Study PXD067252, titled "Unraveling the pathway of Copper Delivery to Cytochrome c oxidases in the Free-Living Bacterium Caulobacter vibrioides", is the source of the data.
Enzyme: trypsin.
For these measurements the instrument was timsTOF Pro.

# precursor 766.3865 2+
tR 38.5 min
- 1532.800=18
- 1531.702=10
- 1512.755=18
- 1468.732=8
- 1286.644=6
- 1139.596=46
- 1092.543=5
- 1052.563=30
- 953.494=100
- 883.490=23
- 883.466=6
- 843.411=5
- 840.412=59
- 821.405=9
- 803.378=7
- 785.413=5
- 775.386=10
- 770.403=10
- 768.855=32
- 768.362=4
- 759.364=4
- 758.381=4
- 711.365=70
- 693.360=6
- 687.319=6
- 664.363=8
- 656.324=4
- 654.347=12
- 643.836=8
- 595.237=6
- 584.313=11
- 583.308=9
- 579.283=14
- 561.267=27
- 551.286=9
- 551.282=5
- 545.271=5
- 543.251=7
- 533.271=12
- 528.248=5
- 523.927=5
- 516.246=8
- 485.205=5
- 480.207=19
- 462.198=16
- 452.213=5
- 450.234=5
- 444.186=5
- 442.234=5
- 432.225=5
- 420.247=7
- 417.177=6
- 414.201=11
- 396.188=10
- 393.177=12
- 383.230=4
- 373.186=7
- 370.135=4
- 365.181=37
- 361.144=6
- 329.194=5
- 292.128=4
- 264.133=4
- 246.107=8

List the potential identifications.
TSGFSVLEGAYSSVK
Posterior probability: 0.99
Lower-ranked matches: -

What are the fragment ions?
246.107 = b3, 292.128 = internal-SGF, 365.181 = a4, 393.177 = b4, 420.247 = y4, 452.213 = a5, 462.198 = b5-H2O, 480.207 = b5, 551.282 = a6, 561.267 = b6-H2O, 579.283 = b6, 583.308 = y5, 643.836 = y12^2+, 654.347 = y6, 693.360 = y7-H2O, 711.365 = y7, 821.405 = b8, 840.412 = y8, 953.494 = y9, 1052.563 = y10, 1139.596 = y11

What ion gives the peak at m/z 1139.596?
That peak, m/z 1139.596, is y11: the last 11 residues (SVLEGAYSSVK), charge 1+.

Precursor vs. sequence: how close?
Expected m/z 766.3856; deviation +1.2 ppm.

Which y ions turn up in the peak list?
y4, y5, y6, y7, y8, y9, y10, y11 and y12.